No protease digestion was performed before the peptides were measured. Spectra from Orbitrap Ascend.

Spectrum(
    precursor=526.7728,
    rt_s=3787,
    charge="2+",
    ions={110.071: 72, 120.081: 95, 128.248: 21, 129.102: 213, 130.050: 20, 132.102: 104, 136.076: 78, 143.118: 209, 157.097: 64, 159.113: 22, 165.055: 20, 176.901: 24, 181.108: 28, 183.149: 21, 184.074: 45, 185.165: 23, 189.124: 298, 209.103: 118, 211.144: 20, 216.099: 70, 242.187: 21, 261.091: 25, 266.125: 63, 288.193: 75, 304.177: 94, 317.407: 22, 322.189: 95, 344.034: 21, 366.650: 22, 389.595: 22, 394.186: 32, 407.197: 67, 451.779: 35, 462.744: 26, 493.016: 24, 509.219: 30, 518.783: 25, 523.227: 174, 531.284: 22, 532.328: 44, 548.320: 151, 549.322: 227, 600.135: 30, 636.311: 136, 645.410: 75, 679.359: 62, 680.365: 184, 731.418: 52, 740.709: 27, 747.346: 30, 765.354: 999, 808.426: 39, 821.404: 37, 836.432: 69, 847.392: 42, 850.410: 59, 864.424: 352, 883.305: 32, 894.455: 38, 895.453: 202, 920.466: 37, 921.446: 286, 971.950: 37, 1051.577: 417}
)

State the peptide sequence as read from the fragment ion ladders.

For precursor m/z 526.7728 and charge 2+: neutral mass 1051.531 Da.

We read the y series from the C-terminus, starting from water plus a proton (19.018):
y1 132.102: +113.084 = L/I
y2 189.124: +57.022 = G
y3 288.193: +99.069 = V
What remains between the final y ion and the whole peptide (MH+)? 764.35 = an open gap

Series: b; read from: N-terminus; start: a proton (1.007):
b2 266.125: +265.118 = possibly H + Q (order not shown)
b3 394.186: +128.061 = Q
b4 523.227: +129.041 = E
b5 636.311: +113.084 = L/I
b6 765.354: +129.043 = E
b7 864.424: +99.070 = V
b8 921.446: +57.022 = G
(MH+ - H2O) less the final b ion: 113.08 = L/I

Result: <gap 265.118>QELEVGL, incomplete where a mass is shown. L stands for leucine or isoleucine, which have the same mass.

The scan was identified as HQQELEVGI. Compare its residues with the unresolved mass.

- HQ: calculated 265.117, observed 265.118
Total: 1051.530 Da calculated, 1051.531 Da from the precursor.

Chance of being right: 0.99
What each peak is: 110.07 imm. H, 129.10 int VG-CO, 132.10 y1, 157.10 int VG, 189.12 y2, 266.13 b2, 288.19 y3, 394.19 b3, 523.23 b4, 636.31 b5, 747.35 b6-H2O, 765.35 b6, 836.43 a7, 847.39 b7-NH3, 864.42 b7, 921.45 b8